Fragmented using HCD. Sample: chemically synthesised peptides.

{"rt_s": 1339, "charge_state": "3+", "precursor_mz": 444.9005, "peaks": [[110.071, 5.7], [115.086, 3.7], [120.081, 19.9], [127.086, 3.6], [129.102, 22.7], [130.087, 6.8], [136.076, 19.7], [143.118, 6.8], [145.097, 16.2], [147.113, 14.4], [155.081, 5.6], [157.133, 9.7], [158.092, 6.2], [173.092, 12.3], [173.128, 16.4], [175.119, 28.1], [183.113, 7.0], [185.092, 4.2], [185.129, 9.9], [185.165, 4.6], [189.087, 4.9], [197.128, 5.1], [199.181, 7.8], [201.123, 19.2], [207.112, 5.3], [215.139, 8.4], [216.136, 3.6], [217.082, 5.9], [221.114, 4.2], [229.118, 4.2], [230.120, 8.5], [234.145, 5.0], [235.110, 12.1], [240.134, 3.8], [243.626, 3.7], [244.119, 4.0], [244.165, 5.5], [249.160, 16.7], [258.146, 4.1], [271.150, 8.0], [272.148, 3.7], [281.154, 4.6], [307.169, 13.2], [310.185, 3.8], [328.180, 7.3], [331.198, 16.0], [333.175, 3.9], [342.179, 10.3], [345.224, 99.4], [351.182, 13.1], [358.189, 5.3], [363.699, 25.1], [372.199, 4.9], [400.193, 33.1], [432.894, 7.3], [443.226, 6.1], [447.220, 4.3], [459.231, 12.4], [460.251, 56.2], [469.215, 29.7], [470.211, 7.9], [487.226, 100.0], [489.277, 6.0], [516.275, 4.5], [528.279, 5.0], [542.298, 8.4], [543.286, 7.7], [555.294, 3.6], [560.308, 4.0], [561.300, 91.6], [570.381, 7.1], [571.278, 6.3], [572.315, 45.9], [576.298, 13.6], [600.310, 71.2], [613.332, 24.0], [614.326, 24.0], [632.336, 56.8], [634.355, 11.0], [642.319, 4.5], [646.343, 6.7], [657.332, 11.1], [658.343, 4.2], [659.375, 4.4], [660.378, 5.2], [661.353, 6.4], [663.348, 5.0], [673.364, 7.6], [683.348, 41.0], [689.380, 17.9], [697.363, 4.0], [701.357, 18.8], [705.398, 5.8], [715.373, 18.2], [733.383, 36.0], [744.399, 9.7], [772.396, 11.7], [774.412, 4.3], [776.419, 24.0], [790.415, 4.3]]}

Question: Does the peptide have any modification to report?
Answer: No modifications to list.

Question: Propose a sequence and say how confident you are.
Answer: RNESLTATDGLR
ID confidence: firm, 99%

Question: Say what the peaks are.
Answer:
int TA-CO 145.097
int TA-H2O 155.081
y1-NH3+ 158.092
int TA 173.092
int SL-CO 173.128
y1+ 175.119
int SL-H2O 183.113
int ES-CO 189.087
int LT-H2O 197.128
int SL 201.123
int LT 215.139
int ES 217.082
b4-H2O++ 235.110
b4++ 244.119
b2+ 271.150
y5-H2O++ 272.148
y5++ 281.154
b6-H2O++ 342.179
y3+ 345.224
b6++ 351.182
y7-H2O++ 358.189
a3+ 372.199
b3+ 400.193
y4-NH3+ 443.226
a4+ 459.231
y4+ 460.251
b4-H2O+ 469.215
b4+ 487.226
y5-H2O+ 543.286
y5+ 561.300
b11-NH3++ 571.278
a5+ 572.315
b5+ 600.310
y6-H2O+ 614.326
y6+ 632.336
a6+ 673.364
b6-H2O+ 683.348
b6+ 701.357
y7-H2O+ 715.373
y7+ 733.383
a7+ 744.399
b7+ 772.396

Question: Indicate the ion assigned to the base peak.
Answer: m/z 487.226 represents b4+, namely the first 4 residues (RNES), charge 1+.

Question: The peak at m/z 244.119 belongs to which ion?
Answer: The peak at m/z 244.119 comes from b4++, that is, the first 4 residues (RNES), charge 2+.

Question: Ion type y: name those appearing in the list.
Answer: y1, y3, y4, y5, y6 and y7.

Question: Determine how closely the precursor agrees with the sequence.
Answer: With a calculated m/z of 444.9004, the error comes to +0.2 ppm.